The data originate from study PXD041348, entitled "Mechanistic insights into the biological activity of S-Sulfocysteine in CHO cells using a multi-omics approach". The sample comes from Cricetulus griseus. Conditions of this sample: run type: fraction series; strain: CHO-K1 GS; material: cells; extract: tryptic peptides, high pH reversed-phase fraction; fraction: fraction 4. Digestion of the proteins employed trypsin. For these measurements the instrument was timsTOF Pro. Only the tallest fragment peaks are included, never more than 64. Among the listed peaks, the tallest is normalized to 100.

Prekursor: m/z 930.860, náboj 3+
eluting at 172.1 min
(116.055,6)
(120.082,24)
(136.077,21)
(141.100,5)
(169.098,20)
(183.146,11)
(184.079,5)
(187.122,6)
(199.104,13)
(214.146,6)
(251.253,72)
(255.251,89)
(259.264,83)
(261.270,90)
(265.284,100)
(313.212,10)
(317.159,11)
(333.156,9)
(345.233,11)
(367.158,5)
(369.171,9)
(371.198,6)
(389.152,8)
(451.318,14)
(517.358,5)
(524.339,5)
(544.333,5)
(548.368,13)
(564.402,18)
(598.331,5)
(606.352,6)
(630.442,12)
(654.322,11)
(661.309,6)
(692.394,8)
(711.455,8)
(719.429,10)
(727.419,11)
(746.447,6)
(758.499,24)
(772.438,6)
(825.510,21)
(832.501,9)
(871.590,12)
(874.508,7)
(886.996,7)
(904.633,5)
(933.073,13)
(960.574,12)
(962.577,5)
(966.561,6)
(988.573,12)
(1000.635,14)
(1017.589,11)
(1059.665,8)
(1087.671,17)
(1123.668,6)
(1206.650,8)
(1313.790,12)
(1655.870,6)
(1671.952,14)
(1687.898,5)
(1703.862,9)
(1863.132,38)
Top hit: (+304.21)-VILQLESPESALSMYNFLK(+304.21)
Estimated probability: 99%
Modified residues: a TMTpro tag on the N-terminus and a TMTpro tag on K19
Monoisotopic mass: 2789.5534 Da
Matched intensity: 21%
Backbone bonds with an ion: 12 of 18
Residues whose order the peaks leave open: V1-I2, P8-L12, N16-F17
Ions assigned: 451.318: y1, 564.402: y2, 825.510: y4, 988.573: y5, 1206.650: y7, 517.358: b2, 630.442: b3, 758.499: b4, 871.590: b5, 1000.635: b6, 1087.671: b7, 1671.952: b13, 1059.665: a7, 120.082: imm(F), 136.077: imm(Y)